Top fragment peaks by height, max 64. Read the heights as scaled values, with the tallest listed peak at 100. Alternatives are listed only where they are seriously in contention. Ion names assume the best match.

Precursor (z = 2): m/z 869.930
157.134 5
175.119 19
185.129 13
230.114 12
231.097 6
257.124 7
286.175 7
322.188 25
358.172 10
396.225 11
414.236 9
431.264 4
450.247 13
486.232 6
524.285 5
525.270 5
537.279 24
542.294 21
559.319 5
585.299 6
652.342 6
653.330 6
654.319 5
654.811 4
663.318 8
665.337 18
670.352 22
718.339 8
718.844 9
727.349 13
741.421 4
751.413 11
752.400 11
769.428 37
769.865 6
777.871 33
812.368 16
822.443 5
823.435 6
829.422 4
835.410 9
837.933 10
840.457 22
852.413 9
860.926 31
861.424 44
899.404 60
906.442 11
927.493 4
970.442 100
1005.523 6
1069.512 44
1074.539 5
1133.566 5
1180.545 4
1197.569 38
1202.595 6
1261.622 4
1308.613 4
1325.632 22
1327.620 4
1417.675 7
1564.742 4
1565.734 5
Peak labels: y8 at 970.442; y7 at 899.404; p-NH3++ at 861.424; y9 at 1069.512; y10 at 1197.569; b7 at 769.428; y13++ at 777.871; p-H2O++ at 860.926; y2 at 322.188; y4 at 537.279; b6 at 670.352; b8 at 840.457; y11 at 1325.632; b5 at 542.294; y1 at 175.119; y5 at 665.337; y6 at 812.368; y3 at 450.247; y12++ at 727.349; b2 at 185.129; int. TQ at 230.114; y8-CH4SO at 906.442; b4-H2O at 396.225; b7-NH3 at 752.400; b7-H2O at 751.413; p-CH4SO++ at 837.933; int. TQQ at 358.172; b4 at 414.236; y7-CH4SO at 835.410; y12-H2O++ 13C at 718.844; y11++ at 663.318; y12-H2O++ at 718.339; b3 at 286.175; int. QQ at 257.124; b13 at 1417.675; b6-NH3 at 653.330; b8-NH3 at 823.435; b6-H2O at 652.342; b11 at 1202.595; int. TQQQ at 486.232; b5-NH3 at 525.270; b8-H2O at 822.443; b5-H2O at 524.285; y10-CH4SO at 1133.566; b14 13C at 1565.734; a2 at 157.134; y11-NH3 at 1308.613; a7 at 741.421; b9 at 927.493; y11-CH4SO at 1261.622; y10-NH3 at 1180.545; y11-NH3++ at 654.811; b14 at 1564.742
Peptide: ALTQQQVASM(+15.99)QSQFR [confident, 99%]
Modifications: oxidation on M10
Calculated mass: 1737.8468 Da
From protein: Ferredoxin-fold anticodon-binding domain-containing protein 1 (FDXACB1, Q9BRP7)
Residues: 598-612
Organism: Homo sapiens
Precursor neutral mass: 1737.845 Da
Order not fixed by the main ion series: A1-L2

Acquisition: Biological source: Homo sapiens. The enzyme used for digestion was trypsin. The data were collected using HCD fragmentation.